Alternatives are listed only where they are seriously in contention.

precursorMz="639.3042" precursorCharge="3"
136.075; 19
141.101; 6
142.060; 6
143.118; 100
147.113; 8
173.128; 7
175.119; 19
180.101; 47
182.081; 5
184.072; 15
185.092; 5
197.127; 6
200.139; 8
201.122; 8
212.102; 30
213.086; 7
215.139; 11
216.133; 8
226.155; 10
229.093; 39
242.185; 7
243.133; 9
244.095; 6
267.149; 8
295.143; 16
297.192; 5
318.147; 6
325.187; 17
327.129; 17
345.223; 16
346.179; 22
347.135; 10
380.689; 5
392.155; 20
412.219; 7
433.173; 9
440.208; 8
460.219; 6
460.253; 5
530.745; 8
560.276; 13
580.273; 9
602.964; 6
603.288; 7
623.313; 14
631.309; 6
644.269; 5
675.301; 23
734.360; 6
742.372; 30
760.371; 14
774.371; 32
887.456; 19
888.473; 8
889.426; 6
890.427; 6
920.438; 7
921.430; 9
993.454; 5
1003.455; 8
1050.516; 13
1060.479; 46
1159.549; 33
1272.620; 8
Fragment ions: y1 +R (175.119) | y3 +VA (345.223) | y4 +D (460.253) | y5 +Y (623.313) | y6 +H (760.371) | y6^2 (380.689) | y8 +NE (1003.455) | y9 +G (1060.479) | y9^2 (530.745) | y10 +V (1159.549) | y10^2 (580.273) | y11 +I (1272.620) | y13^2 +PN (742.372) | b2 +[+57.0215]-IM[+15.9949] (318.147) | b3 +D (433.173) | b5 +PN (644.269) | a1 (143.118) | DP-CO internal (185.092) | PN internal (212.102) | DP internal (213.086) | NE internal (244.095) | PNI internal (325.187) | DPN internal (327.129) | immonium Y (136.075)
Best candidate: [+57.0215]-IM[+15.9949]DPNIVGNEHYDVAR
Assignment confidence: probable, 85%
Runners-up: anything else (unlikely, 15%)
PTMs: carbamidomethylation on the N-terminus and oxidation on M2 | Theoretical neutral mass: 1914.8894 Da | Matched intensity: 48% | Backbone bonds with an ion: 11 of 15 | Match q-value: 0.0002 | Order taken from the database: I1-M2, P4-N5, N9-E10, V14-A15

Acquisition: Recorded for this sample: material: liver. Protease used: trypsin. Fragmentation | HCD.